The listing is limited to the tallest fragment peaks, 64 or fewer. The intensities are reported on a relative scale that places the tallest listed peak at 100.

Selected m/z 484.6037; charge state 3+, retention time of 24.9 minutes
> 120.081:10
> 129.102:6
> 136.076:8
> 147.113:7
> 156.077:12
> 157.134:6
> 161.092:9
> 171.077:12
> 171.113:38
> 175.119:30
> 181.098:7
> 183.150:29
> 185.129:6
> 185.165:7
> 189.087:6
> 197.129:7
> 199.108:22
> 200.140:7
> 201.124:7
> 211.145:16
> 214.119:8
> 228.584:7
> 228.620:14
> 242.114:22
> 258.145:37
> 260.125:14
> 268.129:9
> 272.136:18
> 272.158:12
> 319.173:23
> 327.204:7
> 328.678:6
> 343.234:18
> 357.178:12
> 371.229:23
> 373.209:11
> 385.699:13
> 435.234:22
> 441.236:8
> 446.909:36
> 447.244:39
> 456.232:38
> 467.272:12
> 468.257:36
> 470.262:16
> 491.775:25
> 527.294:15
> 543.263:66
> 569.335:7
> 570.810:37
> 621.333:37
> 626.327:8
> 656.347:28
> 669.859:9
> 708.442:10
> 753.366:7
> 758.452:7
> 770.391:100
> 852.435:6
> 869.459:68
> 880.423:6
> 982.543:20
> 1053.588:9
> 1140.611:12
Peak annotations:
  175.119 y1+ +R
  319.173 y3+ +GS
  456.232 y4+ +H
  228.620 y4++
  543.263 y5+ +S
  272.136 y5++
  656.347 y6+ +L
  328.678 y6++
  770.391 y7+ +N
  385.699 y7++
  869.459 y8+ +V
  435.234 y8++
  982.543 y9+ +L
  491.775 y9++
  1053.588 y10+ +A
  527.294 y10++
  1140.611 y11+ +S
  570.810 y11++
  621.333 y12++ +T
  669.859 y13++ +P
  446.909 y13+++
  211.145 b2+ +LP
  470.262 b5+ +TSA
  753.366 y7-NH3+
  852.435 y8-NH3+
  183.150 a2+
  157.134 int(AL-CO)
  161.092 int(TS-CO)
  171.077 int(TS-H2O)
  171.113 int(PT-CO)
  181.098 int(PT-H2O)
  185.129 int(AL)
  189.087 int(TS)
  199.108 int(PT)
  201.124 int(LS)
  214.119 int(VN)
  242.114 int(TSA-H2O)
  260.125 int(TSA)
  272.158 int(SAL)
  327.204 int(LVN)
  357.178 int(PTSA)
  371.229 int(SALV)
  373.209 int(TSAL)
  447.244 y13+++ isotope
Top candidate: LPTSALVNLSHGSR
Confidence: high, 99%
Also possible: n/a
Calculated mass: 1450.7892 Da
Precursor error: +0.0 ppm
Explained intensity: 81%
Bonds covered: 12 of 13
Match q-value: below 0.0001
Neutral mass: 1450.789 Da
Stretches of unproven order: G12-S13

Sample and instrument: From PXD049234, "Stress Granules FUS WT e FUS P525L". Sampled organism(s): Homo sapiens. Sample details: material: stress granule immunoprecipitate; genotype: FUS wild type; treatment: anti-GFP pull-down (GFP-G3BP1); stress: sodium arsenite 0.5 mM. The digesting enzyme was trypsin. MS/MS on Orbitrap Exploris 480, fragmentation by HCD.